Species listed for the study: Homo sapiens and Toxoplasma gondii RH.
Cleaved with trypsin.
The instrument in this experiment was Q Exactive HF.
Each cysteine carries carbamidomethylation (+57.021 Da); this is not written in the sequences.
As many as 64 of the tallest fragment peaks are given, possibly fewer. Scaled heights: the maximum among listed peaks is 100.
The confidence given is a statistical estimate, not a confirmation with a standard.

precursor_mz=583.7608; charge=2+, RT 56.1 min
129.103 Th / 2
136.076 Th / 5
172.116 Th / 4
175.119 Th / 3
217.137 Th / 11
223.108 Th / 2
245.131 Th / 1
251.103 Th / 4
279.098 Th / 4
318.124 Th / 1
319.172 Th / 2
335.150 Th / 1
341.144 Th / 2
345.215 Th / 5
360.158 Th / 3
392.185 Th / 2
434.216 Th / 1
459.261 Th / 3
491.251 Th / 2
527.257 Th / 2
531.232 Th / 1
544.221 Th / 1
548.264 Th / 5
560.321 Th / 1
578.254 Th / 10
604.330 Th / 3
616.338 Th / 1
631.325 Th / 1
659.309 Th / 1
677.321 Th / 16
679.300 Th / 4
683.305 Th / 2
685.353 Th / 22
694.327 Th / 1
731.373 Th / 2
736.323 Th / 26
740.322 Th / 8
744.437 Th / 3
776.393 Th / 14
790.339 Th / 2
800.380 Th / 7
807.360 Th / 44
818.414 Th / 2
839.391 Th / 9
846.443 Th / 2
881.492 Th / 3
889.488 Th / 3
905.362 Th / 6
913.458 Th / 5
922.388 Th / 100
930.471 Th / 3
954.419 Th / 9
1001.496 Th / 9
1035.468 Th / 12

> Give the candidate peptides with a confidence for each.
MIDAGMNVCR - high, 99%

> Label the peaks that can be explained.
y_1 (175.119), a_2 (217.137), b_2 (245.131), y_2-NH3 (318.124), y_2 (335.150), b_3 (360.158), y_3 (434.216), y_4-NH3 (531.232), y_4 (548.264), y_5 (679.300), y_6 (736.323), y_7-NH3 (790.339), y_7 (807.360), y_8-NH3 (905.362), y_8 (922.388), y_9 (1035.468)
Likely also present: YSLDPENPTK, 2+, precursor 582.28. Ions: b_2 (251.103), y_3 (345.215), y_6 (685.353), y_7 (800.380), y_8 (913.458)